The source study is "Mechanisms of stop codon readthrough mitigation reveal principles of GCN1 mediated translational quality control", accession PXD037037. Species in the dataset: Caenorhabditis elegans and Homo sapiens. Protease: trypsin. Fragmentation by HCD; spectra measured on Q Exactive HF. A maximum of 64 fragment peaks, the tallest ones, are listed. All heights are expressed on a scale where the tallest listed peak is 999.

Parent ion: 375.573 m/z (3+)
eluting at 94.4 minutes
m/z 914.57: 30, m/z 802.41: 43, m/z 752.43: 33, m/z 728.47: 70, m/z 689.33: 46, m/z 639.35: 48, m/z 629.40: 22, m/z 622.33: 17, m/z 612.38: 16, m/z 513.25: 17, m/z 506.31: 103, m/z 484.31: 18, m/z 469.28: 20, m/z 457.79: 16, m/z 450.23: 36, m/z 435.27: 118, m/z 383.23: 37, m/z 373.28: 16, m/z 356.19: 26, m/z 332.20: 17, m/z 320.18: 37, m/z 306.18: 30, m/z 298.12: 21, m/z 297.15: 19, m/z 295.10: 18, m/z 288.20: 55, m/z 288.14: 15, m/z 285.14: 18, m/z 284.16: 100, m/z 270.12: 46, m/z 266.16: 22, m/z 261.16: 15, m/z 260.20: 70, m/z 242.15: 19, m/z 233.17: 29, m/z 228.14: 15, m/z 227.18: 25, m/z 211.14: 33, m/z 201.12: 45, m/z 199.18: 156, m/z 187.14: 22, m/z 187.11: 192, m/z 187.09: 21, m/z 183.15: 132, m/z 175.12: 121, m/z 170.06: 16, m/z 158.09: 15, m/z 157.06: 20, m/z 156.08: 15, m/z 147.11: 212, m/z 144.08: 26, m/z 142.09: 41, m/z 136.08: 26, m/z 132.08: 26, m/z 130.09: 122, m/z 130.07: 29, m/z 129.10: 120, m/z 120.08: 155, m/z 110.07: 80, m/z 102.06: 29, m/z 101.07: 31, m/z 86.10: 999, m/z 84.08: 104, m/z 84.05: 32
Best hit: IPK(+58.01)VQQLIK
Confidence in the match: moderate, 75%
Other candidates: none of these, very low, 25%
Explained peaks: imm. Q-NH3 = 84.05; imm. K-NH3 = 84.08; imm. L/I = 86.10; imm. Q = 101.07; y(1)-H2O = 129.10; y(1)-NH3 = 130.09; y(1) = 147.11; a(2) = 183.15; y(3)++ = 187.14; internal LI-CO = 199.18; b(2) = 211.14; internal LI = 227.18; internal VQ = 228.14; internal QL = 242.15; y(2) = 260.20; internal PK(+58.01) = 284.16; internal VQQ = 356.19; y(3) = 373.28; internal PK(+58.01)V = 383.23; y(7)++ = 457.79; internal VQQL = 469.28; y(4)-NH3 = 484.31; y(8)++ = 506.31; y(5)-NH3 = 612.38; y(5) = 629.40; internal PK(+58.01)VQQ = 639.35; y(6) = 728.47; b(6) = 752.43; y(7) = 914.57